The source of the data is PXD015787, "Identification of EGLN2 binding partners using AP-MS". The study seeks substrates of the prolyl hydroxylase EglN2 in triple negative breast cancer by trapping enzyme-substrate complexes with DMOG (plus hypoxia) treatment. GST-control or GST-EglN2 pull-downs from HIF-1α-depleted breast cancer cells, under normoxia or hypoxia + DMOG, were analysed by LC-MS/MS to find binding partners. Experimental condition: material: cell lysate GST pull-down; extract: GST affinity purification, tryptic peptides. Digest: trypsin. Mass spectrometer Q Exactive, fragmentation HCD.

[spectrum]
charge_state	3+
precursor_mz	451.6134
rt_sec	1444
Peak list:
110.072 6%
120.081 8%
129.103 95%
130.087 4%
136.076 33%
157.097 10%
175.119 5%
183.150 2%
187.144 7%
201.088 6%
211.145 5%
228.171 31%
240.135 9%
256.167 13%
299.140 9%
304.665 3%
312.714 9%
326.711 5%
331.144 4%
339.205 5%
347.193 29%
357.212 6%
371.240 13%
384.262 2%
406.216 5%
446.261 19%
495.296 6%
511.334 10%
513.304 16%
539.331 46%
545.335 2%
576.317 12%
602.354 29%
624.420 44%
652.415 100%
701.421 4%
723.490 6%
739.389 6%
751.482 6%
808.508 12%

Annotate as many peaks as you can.
b6 652.42 | int VG-CO 129.10 | b5 539.33 | a6 624.42 | int VK 228.17 | y3 347.19 | y6 602.35 | y4 446.26 | b3 371.24 | int VGV 256.17 | b8 808.51 | a5 511.33 | int VG 157.10 | a2 187.14 | a7 723.49 | y2-H2O 201.09 | b7 751.48 | int VKE 357.21 | b6 2+ 326.71 | int VKE-H2O 339.21 | y7 701.42 | int GVVK 384.26 | y5 545.34

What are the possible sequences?
TLRPALVGVVKEA (0.99)

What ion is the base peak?
The ion b6 accounts for m/z 652.415: the first 6 residues (TLRPAL), charge 1+.